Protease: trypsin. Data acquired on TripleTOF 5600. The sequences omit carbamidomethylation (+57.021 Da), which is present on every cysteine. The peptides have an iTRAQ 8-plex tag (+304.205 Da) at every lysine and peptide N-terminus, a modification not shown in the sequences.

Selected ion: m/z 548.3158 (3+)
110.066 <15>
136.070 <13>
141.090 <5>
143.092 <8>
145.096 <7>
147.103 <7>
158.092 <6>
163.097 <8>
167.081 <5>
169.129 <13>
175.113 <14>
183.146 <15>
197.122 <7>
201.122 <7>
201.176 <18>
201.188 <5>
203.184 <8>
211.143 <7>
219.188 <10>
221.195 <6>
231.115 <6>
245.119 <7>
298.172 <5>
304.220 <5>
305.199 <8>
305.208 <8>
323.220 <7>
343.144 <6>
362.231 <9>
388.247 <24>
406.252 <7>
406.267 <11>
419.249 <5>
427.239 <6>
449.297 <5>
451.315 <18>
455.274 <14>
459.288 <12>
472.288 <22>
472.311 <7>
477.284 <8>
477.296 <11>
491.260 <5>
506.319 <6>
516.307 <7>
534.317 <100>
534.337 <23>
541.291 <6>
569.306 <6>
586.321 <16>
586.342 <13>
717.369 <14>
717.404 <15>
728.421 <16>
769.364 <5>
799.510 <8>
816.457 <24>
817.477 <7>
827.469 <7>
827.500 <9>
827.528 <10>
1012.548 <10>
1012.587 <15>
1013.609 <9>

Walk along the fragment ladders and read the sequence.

Precursor m/z 548.3158 at 3+ works out to 1641.926 Da neutral mass.

Series: y; read from: C-terminus; start: water plus a proton (19.018):
y? 472.288: +453.270 = a stretch that the mass alone does not identify
y? 586.321: +114.033 = N
y? 717.369: +131.048 = M
y? 1012.548: +295.179 = a stretch that the mass alone does not identify
Taking the last y ion from MH+ leaves 630.38 = a stretch that the mass alone does not identify

Stepping through the b ions from the N-terminus, beginning from a proton (1.007):
b1 406.267: +405.260 = T with the terminal +304.21
b2 477.296: +71.029 = A
b3 534.317: +57.021 = G
b5 728.421: +194.104 = tentatively P + P
b6 827.500: +99.079 = V

Across the two ladders, b 534.317 to the complement of y 1012.548: 97.08 = P
Across the two ladders, b 728.421 to the complement of y 1012.548: 97.03 = P
Across the two ladders, b 827.500 to the complement of y 717.369: 99.07 = V

Combined: TAGPPVVMN(453.270 Da). These steps give only the mass of each gap.

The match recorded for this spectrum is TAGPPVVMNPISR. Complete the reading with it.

453.270 Da is PISR, whose residues add up to 453.270.
Whole peptide: calculated 1641.918 Da, measured 1641.926.

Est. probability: 0.99
Assigned peaks:
158.092 → y1-NH3
343.144 → int MNP
406.267 → b1
427.239 → int PVVM
449.297 → a2
459.288 → b2-H2O
472.288 → y4
477.296 → b2
506.319 → a3
516.307 → b3-H2O
534.317 → b3
569.306 → y5-NH3
586.321 → y5
717.369 → y6
728.421 → b5
827.500 → b6
1012.548 → y9